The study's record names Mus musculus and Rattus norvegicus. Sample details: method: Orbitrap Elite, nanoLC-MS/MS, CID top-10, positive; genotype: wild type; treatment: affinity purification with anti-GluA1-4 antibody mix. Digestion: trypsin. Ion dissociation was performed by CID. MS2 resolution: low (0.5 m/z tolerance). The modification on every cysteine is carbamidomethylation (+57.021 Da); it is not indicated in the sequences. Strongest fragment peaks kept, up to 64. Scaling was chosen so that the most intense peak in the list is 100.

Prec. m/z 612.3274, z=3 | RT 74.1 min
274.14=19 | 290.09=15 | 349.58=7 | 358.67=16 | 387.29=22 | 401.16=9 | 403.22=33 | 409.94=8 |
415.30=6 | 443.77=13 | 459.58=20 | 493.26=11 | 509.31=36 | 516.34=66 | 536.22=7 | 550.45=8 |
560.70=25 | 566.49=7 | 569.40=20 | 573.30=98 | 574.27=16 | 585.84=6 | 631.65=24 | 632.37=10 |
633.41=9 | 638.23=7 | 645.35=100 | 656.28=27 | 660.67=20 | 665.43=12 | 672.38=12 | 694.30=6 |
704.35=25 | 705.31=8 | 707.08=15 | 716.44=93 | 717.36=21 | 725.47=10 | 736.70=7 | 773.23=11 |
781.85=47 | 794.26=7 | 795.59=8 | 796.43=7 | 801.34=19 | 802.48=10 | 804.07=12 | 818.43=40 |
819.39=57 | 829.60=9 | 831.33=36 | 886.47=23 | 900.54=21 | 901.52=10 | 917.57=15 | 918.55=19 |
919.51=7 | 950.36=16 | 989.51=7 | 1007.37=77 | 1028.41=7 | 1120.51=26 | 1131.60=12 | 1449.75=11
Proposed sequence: VQDLISYVVNMGLIDR
Chance of being right: 99%
Mods: none; Monoisotopic mass: 1833.9659 Da; Intensity explained: 43%; Bond coverage: 11 of 15; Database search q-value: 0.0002; Precursor neutral mass: 1833.960 Da; Stretches of unproven order: V1-I5
Assigned peaks: y5+ (573.30), y4+ (516.34), b7+ (819.39), y7+ (818.43), b15++ (831.33), y3+ (403.22), b6+ (656.28), y6+ (704.35), b12++ (660.67), b5+ (569.40), y8++ or b8++ (459.58), b8+ (918.55), y7-NH3+ or b7-H2O+ (801.34), y5+ 13C (574.27), y2+ (290.09), y8+ (917.57), b10+ (1131.60), y14-H2O++ (795.59), y6+ 13C (705.31), y7++ (409.94), b10++ (566.49), b8+ 13C (919.51), a9+ (989.51), b6-H2O+ (638.23)